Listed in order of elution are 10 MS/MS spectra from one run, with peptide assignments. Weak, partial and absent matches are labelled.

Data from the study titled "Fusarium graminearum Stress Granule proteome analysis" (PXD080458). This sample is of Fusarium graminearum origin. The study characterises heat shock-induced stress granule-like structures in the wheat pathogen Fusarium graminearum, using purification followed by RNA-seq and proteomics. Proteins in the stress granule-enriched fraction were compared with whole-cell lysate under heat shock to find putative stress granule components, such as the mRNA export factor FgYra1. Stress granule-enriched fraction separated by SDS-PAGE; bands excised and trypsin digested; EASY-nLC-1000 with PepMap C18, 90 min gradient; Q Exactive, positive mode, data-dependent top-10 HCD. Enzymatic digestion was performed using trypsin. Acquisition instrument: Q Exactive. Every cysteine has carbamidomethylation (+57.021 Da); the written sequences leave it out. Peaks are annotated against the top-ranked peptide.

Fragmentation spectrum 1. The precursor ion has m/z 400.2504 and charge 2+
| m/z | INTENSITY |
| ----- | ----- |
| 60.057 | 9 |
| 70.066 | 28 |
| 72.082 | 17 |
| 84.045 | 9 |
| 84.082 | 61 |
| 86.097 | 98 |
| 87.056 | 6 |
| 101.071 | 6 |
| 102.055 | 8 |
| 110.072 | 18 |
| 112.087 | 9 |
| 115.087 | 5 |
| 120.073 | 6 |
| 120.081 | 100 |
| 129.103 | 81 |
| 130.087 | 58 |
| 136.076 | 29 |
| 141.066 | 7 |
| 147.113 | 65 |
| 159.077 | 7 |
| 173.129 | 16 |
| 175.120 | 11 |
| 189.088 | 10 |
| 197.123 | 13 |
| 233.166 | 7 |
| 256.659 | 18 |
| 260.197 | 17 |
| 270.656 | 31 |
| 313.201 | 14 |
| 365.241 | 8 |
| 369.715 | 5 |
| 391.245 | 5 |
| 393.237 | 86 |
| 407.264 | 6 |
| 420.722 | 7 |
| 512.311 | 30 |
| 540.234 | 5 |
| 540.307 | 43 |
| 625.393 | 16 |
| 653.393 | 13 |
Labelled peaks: no ion series assigned
Peptide candidates: no peptide assigned

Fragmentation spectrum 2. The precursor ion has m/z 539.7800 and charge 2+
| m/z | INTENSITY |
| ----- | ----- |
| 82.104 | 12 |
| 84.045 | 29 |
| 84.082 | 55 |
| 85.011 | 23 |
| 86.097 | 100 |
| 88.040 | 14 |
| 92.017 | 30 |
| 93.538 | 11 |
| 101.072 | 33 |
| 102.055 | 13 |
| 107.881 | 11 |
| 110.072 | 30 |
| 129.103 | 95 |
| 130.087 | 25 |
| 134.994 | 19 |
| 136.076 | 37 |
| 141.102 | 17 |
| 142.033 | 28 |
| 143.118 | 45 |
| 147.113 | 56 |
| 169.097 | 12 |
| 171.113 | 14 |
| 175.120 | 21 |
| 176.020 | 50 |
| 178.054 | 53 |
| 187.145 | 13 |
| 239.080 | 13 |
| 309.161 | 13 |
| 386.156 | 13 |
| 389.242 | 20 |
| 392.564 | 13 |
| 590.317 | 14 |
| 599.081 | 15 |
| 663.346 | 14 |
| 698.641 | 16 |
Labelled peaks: no ion series assigned
Peptide candidates: none found

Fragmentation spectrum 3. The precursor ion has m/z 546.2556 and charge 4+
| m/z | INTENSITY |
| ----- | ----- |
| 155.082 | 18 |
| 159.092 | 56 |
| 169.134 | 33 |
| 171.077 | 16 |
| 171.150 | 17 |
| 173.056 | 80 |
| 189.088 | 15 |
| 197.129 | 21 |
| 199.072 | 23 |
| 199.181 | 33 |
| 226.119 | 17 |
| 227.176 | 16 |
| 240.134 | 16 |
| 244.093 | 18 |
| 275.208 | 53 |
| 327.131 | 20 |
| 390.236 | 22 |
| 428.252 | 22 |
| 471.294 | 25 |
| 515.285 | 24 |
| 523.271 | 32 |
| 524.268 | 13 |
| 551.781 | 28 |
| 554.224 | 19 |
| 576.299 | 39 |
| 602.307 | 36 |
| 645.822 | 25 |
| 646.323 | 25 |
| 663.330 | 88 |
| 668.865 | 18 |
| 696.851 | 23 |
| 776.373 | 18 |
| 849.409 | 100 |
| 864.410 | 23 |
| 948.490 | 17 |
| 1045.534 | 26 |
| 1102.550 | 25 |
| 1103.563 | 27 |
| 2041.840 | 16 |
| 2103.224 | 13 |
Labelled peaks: no ion series assigned
Peptide candidates: no confident match

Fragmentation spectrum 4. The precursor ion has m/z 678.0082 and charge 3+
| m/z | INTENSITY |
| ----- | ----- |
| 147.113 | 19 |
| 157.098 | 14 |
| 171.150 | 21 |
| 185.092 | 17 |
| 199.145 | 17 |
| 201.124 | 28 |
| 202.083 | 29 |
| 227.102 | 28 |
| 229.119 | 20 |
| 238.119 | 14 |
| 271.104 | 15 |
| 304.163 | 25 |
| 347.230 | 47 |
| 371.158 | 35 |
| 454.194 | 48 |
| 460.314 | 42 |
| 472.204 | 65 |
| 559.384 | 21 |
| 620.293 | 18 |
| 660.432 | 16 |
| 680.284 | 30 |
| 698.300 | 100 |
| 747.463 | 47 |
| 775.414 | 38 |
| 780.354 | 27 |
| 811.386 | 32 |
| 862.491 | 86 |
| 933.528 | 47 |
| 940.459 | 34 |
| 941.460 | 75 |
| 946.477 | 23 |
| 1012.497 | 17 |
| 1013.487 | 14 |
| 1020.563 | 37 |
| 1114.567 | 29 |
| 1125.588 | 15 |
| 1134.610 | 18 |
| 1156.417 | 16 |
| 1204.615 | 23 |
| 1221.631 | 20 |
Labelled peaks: no ion series assigned
Peptide candidates: not identified

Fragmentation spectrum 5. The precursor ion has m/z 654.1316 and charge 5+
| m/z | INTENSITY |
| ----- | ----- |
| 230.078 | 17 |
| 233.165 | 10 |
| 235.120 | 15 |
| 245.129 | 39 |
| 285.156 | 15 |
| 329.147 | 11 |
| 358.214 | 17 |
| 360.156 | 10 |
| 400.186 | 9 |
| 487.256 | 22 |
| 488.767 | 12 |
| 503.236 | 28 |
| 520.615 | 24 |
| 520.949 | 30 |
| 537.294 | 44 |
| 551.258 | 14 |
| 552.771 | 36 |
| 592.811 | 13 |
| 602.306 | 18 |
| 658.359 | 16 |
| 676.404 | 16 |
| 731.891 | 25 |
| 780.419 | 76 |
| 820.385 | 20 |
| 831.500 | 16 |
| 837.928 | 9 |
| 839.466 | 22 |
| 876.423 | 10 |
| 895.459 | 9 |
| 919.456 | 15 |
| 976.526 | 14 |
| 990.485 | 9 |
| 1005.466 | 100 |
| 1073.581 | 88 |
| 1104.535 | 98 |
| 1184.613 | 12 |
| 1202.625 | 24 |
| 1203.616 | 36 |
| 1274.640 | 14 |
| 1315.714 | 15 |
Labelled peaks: no ion series assigned
Peptide candidates: not identified

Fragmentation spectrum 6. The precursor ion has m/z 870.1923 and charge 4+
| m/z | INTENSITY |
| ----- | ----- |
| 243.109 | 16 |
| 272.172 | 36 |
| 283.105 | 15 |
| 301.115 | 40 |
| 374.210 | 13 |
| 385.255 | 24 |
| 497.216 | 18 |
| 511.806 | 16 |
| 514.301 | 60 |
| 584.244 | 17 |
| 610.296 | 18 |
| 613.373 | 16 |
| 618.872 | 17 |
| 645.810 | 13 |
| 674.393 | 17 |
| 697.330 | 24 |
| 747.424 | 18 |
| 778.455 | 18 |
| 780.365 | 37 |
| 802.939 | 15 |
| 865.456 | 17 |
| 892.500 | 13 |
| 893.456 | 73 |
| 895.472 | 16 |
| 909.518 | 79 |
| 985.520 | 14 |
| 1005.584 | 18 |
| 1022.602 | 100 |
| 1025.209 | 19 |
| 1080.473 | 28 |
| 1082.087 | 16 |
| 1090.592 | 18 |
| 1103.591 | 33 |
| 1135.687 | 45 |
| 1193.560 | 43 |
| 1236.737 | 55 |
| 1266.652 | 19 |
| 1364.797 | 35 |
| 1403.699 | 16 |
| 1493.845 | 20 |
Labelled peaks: no ion series assigned
Peptide candidates: unknown

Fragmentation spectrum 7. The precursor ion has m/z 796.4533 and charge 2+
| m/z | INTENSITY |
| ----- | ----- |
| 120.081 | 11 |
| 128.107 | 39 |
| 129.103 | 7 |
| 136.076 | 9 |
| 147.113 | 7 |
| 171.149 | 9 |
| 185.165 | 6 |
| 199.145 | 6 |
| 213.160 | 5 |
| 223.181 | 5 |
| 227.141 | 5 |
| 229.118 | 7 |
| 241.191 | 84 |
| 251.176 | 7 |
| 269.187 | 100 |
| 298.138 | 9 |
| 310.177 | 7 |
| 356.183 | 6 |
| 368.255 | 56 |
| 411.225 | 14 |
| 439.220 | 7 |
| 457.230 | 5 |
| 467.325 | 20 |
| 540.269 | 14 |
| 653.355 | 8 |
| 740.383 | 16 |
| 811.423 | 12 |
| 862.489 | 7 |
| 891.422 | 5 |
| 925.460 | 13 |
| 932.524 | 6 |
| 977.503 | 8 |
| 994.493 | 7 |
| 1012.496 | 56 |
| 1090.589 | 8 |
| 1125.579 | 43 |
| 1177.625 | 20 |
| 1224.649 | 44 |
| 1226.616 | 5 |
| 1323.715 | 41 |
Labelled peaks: no ion series assigned
Peptide candidates: none found

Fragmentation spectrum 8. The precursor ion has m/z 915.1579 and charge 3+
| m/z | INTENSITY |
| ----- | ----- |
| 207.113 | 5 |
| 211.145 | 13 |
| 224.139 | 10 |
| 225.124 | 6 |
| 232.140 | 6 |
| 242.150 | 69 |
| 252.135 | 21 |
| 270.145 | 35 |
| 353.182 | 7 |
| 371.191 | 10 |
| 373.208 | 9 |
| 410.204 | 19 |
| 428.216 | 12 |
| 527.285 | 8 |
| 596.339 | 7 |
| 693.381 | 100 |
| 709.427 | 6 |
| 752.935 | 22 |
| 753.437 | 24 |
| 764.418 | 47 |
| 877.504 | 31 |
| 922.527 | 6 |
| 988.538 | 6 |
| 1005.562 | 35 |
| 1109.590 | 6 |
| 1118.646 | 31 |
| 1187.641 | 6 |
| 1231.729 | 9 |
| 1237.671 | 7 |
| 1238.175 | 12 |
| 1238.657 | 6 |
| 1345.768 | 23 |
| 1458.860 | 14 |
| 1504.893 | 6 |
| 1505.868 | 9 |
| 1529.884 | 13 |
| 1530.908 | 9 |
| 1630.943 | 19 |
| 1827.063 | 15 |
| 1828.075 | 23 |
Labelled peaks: no ion series assigned
Peptide candidates: unknown

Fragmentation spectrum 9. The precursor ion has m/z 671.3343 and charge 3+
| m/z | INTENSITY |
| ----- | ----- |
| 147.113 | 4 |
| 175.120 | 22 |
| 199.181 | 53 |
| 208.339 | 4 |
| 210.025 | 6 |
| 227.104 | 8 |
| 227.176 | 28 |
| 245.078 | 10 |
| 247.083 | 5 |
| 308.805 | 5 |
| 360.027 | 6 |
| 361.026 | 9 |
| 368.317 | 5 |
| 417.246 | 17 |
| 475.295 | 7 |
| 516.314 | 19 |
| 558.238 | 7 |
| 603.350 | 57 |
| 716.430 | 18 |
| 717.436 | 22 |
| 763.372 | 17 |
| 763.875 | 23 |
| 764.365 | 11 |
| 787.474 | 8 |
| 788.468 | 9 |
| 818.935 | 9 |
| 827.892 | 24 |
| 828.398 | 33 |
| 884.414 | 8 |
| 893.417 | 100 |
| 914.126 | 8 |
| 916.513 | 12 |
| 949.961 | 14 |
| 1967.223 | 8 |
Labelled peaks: no ion series assigned
Peptide candidates: no peptide assigned

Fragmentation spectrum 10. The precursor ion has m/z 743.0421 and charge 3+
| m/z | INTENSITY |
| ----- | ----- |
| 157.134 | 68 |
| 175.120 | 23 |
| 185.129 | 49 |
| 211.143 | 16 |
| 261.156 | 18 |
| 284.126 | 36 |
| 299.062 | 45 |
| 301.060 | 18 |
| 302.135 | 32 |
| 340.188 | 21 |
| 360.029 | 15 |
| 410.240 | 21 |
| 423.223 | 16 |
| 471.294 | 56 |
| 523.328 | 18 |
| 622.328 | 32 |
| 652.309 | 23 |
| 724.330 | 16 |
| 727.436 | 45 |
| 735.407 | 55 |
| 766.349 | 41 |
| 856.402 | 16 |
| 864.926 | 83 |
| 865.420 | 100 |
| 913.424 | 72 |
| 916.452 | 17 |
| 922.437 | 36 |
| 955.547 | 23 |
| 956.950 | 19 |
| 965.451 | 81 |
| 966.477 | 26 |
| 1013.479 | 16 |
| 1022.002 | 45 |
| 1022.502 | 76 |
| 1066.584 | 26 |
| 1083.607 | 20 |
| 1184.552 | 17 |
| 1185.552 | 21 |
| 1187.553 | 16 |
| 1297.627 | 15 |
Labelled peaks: no ion series assigned
Peptide candidates: none found